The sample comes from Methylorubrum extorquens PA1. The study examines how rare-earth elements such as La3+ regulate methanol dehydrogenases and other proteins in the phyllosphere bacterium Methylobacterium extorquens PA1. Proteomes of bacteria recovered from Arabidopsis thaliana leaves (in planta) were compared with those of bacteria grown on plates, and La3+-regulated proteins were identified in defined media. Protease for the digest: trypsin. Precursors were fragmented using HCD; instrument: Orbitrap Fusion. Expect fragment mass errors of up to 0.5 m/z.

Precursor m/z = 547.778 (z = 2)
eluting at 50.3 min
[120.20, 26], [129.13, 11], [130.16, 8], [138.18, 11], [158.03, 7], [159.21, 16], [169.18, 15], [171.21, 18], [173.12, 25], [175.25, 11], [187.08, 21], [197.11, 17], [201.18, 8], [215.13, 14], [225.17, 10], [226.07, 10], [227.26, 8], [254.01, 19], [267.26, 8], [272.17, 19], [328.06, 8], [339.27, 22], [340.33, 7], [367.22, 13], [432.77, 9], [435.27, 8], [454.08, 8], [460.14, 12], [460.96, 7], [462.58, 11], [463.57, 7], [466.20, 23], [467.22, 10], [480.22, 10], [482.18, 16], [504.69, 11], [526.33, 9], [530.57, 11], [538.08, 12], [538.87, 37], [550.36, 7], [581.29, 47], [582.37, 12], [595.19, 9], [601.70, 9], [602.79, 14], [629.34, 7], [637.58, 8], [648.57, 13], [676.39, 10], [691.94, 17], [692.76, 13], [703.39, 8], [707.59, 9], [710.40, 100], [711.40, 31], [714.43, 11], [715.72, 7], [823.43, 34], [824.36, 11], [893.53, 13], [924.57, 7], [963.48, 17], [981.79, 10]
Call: LGTLEDSFGR 0.99
Mods: none | Calculated monoisotopic mass: 1093.5404 Da | Order taken from the database: L1-G2, S7-G9
Annotated peaks:
m/z 710.40: y6
m/z 581.29: y5
m/z 538.87: p-18(2+)
m/z 823.43: y7
m/z 711.40: y6 isotope
m/z 120.20: Imm-F
m/z 466.20: y4
m/z 272.17: b3
m/z 171.21: b2
m/z 963.48: y9-18
m/z 215.13: y2-17
m/z 367.22: b4-18
m/z 582.37: y5 isotope
m/z 175.25: y1
m/z 824.36: y7 isotope
m/z 467.22: y4 isotope
m/z 158.03: y1-17
m/z 629.34: b6
m/z 924.57: y8